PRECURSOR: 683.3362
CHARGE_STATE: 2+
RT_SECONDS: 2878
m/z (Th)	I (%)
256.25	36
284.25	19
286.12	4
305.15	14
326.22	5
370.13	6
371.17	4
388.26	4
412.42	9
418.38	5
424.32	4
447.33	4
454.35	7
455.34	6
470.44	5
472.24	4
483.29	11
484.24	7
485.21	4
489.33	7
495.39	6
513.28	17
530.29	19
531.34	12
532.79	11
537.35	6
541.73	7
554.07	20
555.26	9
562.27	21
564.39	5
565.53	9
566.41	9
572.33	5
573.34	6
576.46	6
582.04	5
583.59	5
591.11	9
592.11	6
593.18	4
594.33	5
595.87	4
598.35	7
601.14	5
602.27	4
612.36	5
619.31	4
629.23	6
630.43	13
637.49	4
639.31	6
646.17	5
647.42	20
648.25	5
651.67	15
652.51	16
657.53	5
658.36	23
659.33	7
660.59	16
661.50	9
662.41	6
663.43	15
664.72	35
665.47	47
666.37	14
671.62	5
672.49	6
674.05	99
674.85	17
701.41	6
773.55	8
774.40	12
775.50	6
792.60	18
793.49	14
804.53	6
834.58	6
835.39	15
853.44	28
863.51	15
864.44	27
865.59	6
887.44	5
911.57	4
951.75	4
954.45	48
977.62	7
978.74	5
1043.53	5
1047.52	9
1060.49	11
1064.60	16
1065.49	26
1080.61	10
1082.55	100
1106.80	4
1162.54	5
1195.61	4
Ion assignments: y4 = 447.33, y5 = 562.27, y7 = 853.44, y8 = 954.45, y9 = 1082.55, y9 2+ = 541.73, y10 = 1195.61, y10 2+ = 598.35, b2 = 284.25, b3 = 412.42, b4 = 513.28, b6 = 804.53, b9 = 1162.54, y7-H2O = 835.39, y9-NH3 = 1065.49, b4-H2O = 495.39, b5-H2O = 658.36, a2 = 256.25, parent-H2O 2+ = 674.05
First choice: [+57.0215]-IIQTYQDENGK, 80% / something else, 20%
Measured neutral mass: 1364.658 Da

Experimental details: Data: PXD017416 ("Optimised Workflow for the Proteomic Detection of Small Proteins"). Organism(s): Bacillus subtilis subsp. subtilis str. 168. Conditions of this sample: strain: 168 trp+; material: cells; extract: trypsin digest; method: LTQ Orbitrap Elite, CID. Protease used: trypsin. Ions fragmented via CID. The fragment scans are low resolution (about ±0.5 m/z).